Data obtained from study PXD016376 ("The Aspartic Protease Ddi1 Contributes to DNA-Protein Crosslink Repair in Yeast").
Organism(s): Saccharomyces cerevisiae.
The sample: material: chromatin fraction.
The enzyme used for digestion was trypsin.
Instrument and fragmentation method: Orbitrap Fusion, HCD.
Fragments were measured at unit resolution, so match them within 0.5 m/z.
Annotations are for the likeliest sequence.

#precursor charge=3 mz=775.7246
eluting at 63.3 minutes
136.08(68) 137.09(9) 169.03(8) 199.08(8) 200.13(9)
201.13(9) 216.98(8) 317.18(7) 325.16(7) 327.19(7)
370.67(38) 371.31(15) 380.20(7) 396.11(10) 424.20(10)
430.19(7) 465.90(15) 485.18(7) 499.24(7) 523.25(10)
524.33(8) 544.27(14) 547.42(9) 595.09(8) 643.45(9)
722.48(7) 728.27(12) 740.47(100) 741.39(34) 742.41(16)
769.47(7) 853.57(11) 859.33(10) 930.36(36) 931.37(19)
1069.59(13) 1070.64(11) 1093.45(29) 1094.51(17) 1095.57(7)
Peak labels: 317.18 [y3 +VAK], 544.27 [y6 +GGL], 643.45 [y7 +V], 740.47 [y8 +P], 370.67 [y8(2+)], 853.57 [y9 +I], 1069.59 [y11 +SE], 499.24 [b4], 728.27 [b6 +TQ], 859.33 [b7 +M], 930.36 [b8 +A], 465.90 [b8(2+)], 1093.45 [b9 +Y], 547.42 [b9(2+)], 200.13 [y2-H2O], 722.48 [y8-H2O], 136.08 [imm. Y], 741.39 [y8 13C], 931.37 [b8 13C], 1070.64 [y11 13C], 1094.51 [b9 13C]
Match: DVHFTQMAYYSEIPVGGLVAK, probability 99%
Elemental formula: C107H161N25O31S
Error: +0.4 ppm
Intensity explained: 74%
Bonds covered: 11 of 20
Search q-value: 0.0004
Protein: N-alpha-acetyltransferase NAT5 (NAT5, Q08689)
Residues: 57-77
Measured neutral mass: 2324.152 Da
Order not shown by the fragments: D1-F4, T5-Q6, S11-E12, G16-L18, V19-K21